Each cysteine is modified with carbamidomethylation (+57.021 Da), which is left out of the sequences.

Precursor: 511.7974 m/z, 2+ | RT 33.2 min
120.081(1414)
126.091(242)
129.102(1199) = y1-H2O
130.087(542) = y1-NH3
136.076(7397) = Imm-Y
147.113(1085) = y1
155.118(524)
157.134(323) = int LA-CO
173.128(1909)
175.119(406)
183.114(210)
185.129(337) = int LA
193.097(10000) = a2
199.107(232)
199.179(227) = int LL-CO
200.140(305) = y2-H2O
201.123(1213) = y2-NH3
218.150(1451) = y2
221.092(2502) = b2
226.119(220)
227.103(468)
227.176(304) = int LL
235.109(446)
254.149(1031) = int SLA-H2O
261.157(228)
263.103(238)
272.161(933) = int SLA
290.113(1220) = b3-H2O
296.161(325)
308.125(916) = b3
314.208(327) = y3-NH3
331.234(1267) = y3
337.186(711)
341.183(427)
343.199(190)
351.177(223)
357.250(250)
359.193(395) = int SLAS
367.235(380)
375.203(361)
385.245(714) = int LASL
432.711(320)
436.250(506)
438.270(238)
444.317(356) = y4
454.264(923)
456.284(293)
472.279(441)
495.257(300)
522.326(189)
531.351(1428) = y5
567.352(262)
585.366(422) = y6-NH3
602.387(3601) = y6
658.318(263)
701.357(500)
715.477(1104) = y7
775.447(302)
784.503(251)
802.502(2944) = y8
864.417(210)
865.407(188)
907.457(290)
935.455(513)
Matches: {"GYSLASLLAK": "99%"}
Chemical formula: C47H79N11O14
Monoisotopic mass: 1021.5808 Da
Explained intensity: 74%
Backbone bonds with an ion: 8 of 9
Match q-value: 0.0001
Organism: Homo sapiens
Order taken from the database: G1-Y2
Likely interfering peptide: RHPYFYAPELLYYANK (4+, m/z 512.01): 261.157 = y2; 495.257 = y4; 658.318 = y5; 701.357 = b5; 864.417 = b6; 935.455 = b7

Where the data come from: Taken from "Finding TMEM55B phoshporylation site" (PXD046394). The sample originates from Homo sapiens. Conditions of this sample: strain: U2OS; material: cells; genotype: TMEM55B wild type-GFP expression (adenovirus); extract: GFP pull-down, gel band, chymotrypsin digest. Acquisition details: instrument Orbitrap Fusion Lumos, fragmentation HCD.